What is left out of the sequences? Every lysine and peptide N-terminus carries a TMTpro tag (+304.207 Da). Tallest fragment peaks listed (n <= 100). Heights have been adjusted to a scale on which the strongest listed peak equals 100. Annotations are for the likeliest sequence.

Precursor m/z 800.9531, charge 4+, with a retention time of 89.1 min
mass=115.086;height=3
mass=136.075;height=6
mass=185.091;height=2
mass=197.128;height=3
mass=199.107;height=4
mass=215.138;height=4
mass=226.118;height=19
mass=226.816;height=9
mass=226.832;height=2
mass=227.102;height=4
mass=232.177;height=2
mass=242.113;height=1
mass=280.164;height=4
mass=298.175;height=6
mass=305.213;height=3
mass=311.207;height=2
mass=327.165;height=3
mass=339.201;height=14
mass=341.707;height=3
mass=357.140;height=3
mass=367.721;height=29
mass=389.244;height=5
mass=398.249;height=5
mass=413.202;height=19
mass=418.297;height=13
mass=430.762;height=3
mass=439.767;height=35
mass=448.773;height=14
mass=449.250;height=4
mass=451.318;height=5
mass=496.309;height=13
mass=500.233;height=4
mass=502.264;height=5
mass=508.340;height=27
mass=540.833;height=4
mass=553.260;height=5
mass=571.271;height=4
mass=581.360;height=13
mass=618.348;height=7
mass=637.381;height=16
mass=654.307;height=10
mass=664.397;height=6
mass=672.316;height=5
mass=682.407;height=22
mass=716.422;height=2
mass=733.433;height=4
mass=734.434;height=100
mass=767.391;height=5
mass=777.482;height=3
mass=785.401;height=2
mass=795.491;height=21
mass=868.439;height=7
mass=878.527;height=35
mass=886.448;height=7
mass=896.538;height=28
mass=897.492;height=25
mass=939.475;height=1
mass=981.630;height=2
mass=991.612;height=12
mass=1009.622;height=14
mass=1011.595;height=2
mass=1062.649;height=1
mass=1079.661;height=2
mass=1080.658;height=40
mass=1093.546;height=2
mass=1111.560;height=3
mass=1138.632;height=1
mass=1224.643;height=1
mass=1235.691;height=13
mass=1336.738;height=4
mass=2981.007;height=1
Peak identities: 451.32 -> y1, 508.34 -> y2, 637.38 -> y3, 734.43 -> y4, 367.72 -> y4^2, 897.49 -> y5, 449.25 -> y5^2, 1138.63 -> y7, 1235.69 -> y8, 618.35 -> y8^2, 1336.74 -> y9, 418.30 -> b1, 581.36 -> b2, 682.41 -> b3, 795.49 -> b4, 896.54 -> b5, 1009.62 -> b6, 1080.66 -> b7, 716.42 -> y4-H2O, 664.40 -> b3-H2O, 777.48 -> b4-H2O, 878.53 -> b5-H2O, 991.61 -> b6-H2O, 1062.65 -> b7-H2O, 981.63 -> a6, 185.09 -> int(PS), 197.13 -> int(TL-H2O), 199.11 -> int(TP), 215.14 -> int(TL), 226.12 -> int(PQ), 227.10 -> int(PE), 280.16 -> int(PSL-H2O), 298.18 -> int(PSL), 327.17 -> int(TPQ), 339.20 -> int(PQI), 413.20 -> int(PSLD), 500.23 -> int(PSLDS), 502.26 -> int(PQIY), 571.27 -> int(PSLDSA), 136.08 -> imm. Y, 305.21 -> intact tag
ID: IYTLTLAPSLDSATITPQIYPEGK, fair; alternatively IYTLTLAPSLDSATITPQLYPEGK, speculative
Neutral mass: 3199.783 Da

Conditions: Proteins were proteolysed with trypsin. Spectrometer: Orbitrap Fusion Lumos.